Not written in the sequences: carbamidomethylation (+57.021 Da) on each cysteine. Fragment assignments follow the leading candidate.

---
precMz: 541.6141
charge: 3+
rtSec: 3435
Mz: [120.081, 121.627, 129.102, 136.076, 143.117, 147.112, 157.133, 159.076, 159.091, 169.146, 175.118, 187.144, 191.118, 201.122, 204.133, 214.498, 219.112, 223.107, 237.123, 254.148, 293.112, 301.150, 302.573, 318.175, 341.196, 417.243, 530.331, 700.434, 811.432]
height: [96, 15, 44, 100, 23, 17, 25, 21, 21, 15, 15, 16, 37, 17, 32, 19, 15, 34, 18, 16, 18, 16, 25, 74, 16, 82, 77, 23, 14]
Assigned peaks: 136.076 [imm Y] | 417.243 [y4+] | 530.331 [y5+] | 318.175 [y3+] | 129.102 [y1-H2O+] | 204.133 [y2+] | 700.434 [y7+] | 159.076 [b2+] | 293.112 [internal YE] | 147.112 [y1+] | 254.148 [b3-H2O+] | 301.150 [y3-NH3+]
Best hit: GTIETYEEGLIVNGK
Match probability: 0.99
Formula: C71H115N17O26
Monoisotopic mass: 1621.8199 Da
Intensity explained: 55%
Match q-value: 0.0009
Protein match: Glyceraldehyde-3-phosphate dehydrogenase (ASPBRDRAFT_196232, A0A1L9UKG1)
Position in protein: 57-71
Taxon: Aspergillus brasiliensis
Neutral mass: 1621.820 Da
Residues the ladder does not order: G1-T2, I3-E8, G9-L10

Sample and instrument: Sample source (organism): Aspergillus brasiliensis CBS 101740. enzyme=trypsin. Spectra were acquired on Q Exactive HF.